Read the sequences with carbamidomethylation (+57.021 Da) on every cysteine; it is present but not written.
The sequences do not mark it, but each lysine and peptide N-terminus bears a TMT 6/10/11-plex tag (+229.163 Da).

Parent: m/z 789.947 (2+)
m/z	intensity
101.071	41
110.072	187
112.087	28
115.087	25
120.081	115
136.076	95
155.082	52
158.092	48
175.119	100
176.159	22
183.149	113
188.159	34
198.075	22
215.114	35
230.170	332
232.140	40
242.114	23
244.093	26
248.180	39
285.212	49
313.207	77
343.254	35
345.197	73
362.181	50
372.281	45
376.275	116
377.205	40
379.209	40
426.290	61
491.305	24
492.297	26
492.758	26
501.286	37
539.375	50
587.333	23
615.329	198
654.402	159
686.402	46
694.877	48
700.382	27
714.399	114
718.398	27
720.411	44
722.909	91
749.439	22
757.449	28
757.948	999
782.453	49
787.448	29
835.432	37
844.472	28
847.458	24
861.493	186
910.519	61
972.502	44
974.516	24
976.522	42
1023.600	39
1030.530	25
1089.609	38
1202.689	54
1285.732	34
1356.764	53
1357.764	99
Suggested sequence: M(ox)LLDQQLLFGR
Probability correct: 99%
Molecular formula: C68[13C]4H120N17[15N]O19S
Calculated monoisotopic mass: 1577.8802 Da
Share of listed intensity explained: 55%
Bond coverage: 9 of 10
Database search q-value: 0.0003
Peak annotations:
101.071	41	imm. Q
110.072	187	unknown
112.087	28	imm. R-NH3
115.087	25	unknown
120.081	115	imm. F
136.076	95	unknown
155.082	52	unknown
158.092	48	y1-NH3
175.119	100	y1
176.159	22	unknown
183.149	113	unknown
188.159	34	unknown
198.075	22	unknown
215.114	35	y2-NH3
230.170	332	cleaved tag
232.140	40	y2
242.114	23	unknown
244.093	26	unknown
248.180	39	unknown
285.212	49	unknown
313.207	77	unknown
343.254	35	unknown
345.197	73	unknown
362.181	50	y3-NH3
372.281	45	unknown
376.275	116	unknown
377.205	40	b1
379.209	40	y3
426.290	61	b2-CH4SO
491.305	24	unknown
492.297	26	y4
492.758	26	unknown
501.286	37	unknown
539.375	50	b3-CH4SO
587.333	23	unknown
615.329	198	unknown
654.402	159	b4-CH4SO
686.402	46	unknown
694.877	48	unknown
700.382	27	unknown
714.399	114	unknown
718.398	27	b4
720.411	44	unknown
722.909	91	unknown
749.439	22	unknown
757.449	28	unknown
757.948	999	precursor-CH4SO²⁺
782.453	49	unknown
787.448	29	unknown
835.432	37	unknown
844.472	28	y7-NH3
847.458	24	unknown
861.493	186	y7
910.519	61	b6-CH4SO
972.502	44	unknown
974.516	24	b6
976.522	42	y8
1023.600	39	b7-CH4SO
1030.530	25	unknown
1089.609	38	y9
1202.689	54	y10
1285.732	34	unknown
1356.764	53	unknown
1357.764	99	unknown

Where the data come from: The sample was taken from Canis lupus familiaris. Recorded for this sample: material: cerebrospinal fluid. The proteins were cleaved with trypsin. The mass spectrometer used for acquisition was Q Exactive Plus.